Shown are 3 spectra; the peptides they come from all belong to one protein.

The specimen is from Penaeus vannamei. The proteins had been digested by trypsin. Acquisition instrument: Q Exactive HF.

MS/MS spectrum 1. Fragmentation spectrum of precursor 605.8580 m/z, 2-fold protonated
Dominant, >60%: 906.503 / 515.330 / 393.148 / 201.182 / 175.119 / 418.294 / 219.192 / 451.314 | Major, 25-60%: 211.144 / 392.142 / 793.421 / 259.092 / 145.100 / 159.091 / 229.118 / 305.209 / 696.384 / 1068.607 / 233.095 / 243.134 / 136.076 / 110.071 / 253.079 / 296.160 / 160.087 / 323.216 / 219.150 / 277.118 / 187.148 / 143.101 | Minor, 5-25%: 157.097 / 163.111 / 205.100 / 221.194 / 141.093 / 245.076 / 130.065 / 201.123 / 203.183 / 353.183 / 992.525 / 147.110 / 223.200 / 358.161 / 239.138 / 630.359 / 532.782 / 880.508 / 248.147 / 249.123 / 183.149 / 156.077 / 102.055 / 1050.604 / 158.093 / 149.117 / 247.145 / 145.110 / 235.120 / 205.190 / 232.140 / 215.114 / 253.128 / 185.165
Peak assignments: 515.330 (y5), 175.119 (y1), 418.294 (b1), 793.421 (y7), 696.384 (b3), 136.076 (Y immonium), 630.359 (y6), 880.508 (b5), 158.093 (y1-NH3), 232.140 (y2), 215.114 (y2-NH3)
Top candidate: (itraq8)-LYDLAVGR (99%)

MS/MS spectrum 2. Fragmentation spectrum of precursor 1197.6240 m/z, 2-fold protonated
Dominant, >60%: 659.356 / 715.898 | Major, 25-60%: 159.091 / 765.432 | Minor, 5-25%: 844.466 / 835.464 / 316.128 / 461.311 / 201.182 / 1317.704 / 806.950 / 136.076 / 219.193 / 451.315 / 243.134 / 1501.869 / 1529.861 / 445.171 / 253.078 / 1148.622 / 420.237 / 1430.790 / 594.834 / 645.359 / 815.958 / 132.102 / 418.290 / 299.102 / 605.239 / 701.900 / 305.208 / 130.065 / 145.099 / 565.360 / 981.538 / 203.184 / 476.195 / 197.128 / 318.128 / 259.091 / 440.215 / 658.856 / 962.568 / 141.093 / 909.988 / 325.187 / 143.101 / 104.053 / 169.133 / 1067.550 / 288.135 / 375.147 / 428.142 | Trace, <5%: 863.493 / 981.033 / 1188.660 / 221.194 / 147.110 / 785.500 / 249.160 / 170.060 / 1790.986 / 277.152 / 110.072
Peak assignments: 659.356 (b9 2+), 715.898 (b10 2+), 159.091 (W immonium), 765.432 (b11 2+), 844.466 (b13 2+), 835.464 (b13-H2O 2+), 316.128 (internal WE), 461.311 (b1), 1317.704 (b9), 806.950 (b12-H2O 2+), 243.134 (y2-H2O), 1501.869 (a11), 1529.861 (b11), 445.171 (internal WEE), 1430.790 (b10), 815.958 (b12 2+), 132.102 (y1), 476.195 (internal TGMW), 197.128 (internal PV), 318.128 (internal MW), 259.091 (internal EE), 909.988 (b14 2+), 325.187 (internal PVQ), 104.053 (M immonium), 169.133 (internal PV-CO), 1067.550 (b16 2+), 288.135 (internal WE-CO), 375.147 (internal GMW), 1188.660 (b8), 785.500 (b4)
Top candidate: (itraq8)-RPVQSSTQEIVTGMWEEL (99%)

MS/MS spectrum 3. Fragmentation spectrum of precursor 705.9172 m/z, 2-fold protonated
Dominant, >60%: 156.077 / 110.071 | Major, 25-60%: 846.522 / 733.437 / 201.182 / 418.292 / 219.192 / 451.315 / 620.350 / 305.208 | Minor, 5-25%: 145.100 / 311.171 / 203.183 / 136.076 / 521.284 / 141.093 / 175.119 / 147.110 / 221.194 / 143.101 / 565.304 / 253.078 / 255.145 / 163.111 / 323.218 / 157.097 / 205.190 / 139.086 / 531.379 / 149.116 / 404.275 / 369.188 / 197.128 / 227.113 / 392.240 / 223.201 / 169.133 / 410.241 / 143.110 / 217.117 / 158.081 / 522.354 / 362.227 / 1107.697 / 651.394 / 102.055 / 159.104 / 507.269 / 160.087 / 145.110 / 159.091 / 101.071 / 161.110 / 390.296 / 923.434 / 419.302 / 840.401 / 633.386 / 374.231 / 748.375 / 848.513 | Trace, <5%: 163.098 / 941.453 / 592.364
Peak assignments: 156.077 (y1), 110.071 (H immonium), 846.522 (b5), 733.437 (b4), 620.350 (b3), 311.171 (internal PVN), 521.284 (b2), 565.304 (y5), 255.145 (y2), 369.188 (y3), 392.240 (b1), 410.241 (internal PVNV), 102.055 (E immonium), 592.364 (a3)
Top candidate: (itraq8)-SEVLLPVNVH (99%)

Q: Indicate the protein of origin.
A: Hemolymph clottable protein (C7M84_016267, A0A423SNP0).